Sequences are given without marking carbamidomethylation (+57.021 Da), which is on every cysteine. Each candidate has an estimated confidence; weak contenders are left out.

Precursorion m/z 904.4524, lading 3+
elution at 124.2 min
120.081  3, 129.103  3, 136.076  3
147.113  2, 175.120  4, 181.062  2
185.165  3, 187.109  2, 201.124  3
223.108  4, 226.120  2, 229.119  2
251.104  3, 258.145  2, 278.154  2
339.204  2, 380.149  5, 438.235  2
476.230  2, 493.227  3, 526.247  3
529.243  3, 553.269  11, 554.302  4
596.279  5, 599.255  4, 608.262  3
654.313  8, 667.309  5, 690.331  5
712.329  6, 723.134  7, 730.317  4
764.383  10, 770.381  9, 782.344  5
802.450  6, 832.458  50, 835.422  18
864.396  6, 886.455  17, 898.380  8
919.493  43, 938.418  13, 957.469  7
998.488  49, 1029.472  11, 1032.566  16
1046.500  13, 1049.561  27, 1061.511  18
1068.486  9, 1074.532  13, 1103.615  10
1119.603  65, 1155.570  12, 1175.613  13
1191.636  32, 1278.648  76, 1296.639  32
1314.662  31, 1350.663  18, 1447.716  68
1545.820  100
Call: DFTEKGSRNMPGLSAATLASLGGTSSR [fairly high]
Calculated mass: 2710.3344 Da; Matched intensity: 31%; Backbone bonds with an ion: 8 of 26; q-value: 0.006; Source protein: Leucine-rich repeat flightless-interacting protein 1 (LRRFIP1, Q32MZ4); Residues: 91-117; Organism: Homo sapiens; Stretches of unproven order: D1-M10, P11-L13, T17-L18, S20-L21, G22-S26
Explained peaks: {"y17": 1545.82, "y14": 1278.65, "y13": 1191.64, "y11": 1049.56, "y9": 835.42, "b21^2+": 1074.53, "y8": 764.38, "y1": 175.12, "immonium F": 120.08, "GLS internal": 258.15}

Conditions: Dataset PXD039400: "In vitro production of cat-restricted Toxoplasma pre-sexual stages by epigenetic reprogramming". The study's record names Homo sapiens and Toxoplasma gondii RH. Sample conditions: strain: RH AP2XII-1 mAID / AP2XI-2 mAID; material: infected human foreskin fibroblast cells; genotype: AP2XII-1 and AP2XI-2 conditional double knockdown (auxin-inducible degron); treatment: indole-3-acetic acid (AP2 depletion); time: 48 h; medium: DMEM with 10% fetal bovine serum. Proteolytic enzyme: trypsin. The mass spectrometer used for acquisition was Q Exactive HF.